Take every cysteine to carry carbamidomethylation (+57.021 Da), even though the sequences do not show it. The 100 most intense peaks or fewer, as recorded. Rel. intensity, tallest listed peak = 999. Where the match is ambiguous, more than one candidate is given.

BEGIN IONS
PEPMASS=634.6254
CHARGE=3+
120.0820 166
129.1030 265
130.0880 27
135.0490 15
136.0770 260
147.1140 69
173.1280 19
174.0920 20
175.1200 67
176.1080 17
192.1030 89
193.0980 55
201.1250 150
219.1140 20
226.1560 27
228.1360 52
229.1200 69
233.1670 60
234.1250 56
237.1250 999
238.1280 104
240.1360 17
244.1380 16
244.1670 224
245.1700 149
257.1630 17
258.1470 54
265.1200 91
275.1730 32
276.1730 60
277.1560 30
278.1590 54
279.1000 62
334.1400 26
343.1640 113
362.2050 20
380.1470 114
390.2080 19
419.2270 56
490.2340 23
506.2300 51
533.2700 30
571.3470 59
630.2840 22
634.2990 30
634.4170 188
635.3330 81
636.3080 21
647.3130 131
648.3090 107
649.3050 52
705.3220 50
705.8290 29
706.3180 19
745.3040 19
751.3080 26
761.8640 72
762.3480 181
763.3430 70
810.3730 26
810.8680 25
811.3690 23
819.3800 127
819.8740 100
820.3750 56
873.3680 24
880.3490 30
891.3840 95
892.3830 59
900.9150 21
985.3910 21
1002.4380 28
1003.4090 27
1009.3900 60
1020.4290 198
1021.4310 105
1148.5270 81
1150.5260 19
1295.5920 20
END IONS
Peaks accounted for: 120.0820 -> imm F; 129.1030 -> y1-18; 130.0880 -> y1-17; 136.0770 -> imm Y; 147.1140 -> y1; 201.1250 -> internal DL-28; 228.1360 -> internal LN; 229.1200 -> internal DL; 237.1250 -> a2; 238.1280 -> a2 isotope; 257.1630 -> y2-18; 258.1470 -> y2-17; 265.1200 -> b2; 275.1730 -> y2; 276.1730 -> internal FK; 279.1000 -> internal YD; 343.1640 -> internal DLN; 362.2050 -> y3; 380.1470 -> b3; 419.2270 -> y4; 490.2340 -> internal DLNF; 506.2300 -> internal YDLN; 533.2700 -> y5; 630.2840 -> y6-17; 647.3130 -> y6; 705.3220 -> y12(2+); 705.8290 -> y12(2+) isotope; 761.8640 -> y13(2+); 762.3480 -> y7; 810.3730 -> y14-18(2+); 810.8680 -> y14-18(2+) isotope; 811.3690 -> y14-18(2+) 2nd isotope; 819.3800 -> y14(2+); 873.3680 -> y8-18; 891.3840 -> y8; 892.3830 -> y8 isotope; 900.9150 -> y15(2+); 1003.4090 -> y9-17; 1020.4290 -> y9; 1021.4310 -> y9 isotope; 1148.5270 -> y10; 1295.5920 -> y11
Suggested sequence: TYDLNFKEEN(+0.98)NNGSQK (95%)
PTMs: deamidation on N10 | Chemical formula: C80H120N22O32 | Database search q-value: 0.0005 | Precursor neutral mass: 1900.854 Da

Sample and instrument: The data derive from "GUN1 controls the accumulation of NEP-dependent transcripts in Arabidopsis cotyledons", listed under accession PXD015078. This sample is of Arabidopsis thaliana origin. Sample details: strain: Col-0; genotype: wild type; material: seedlings (cotyledons); treatment: lincomycin; time: 6 days after sowing; extract: soluble protein fraction. The protein sample was treated with trypsin for digestion. Spectra were acquired on Q Exactive.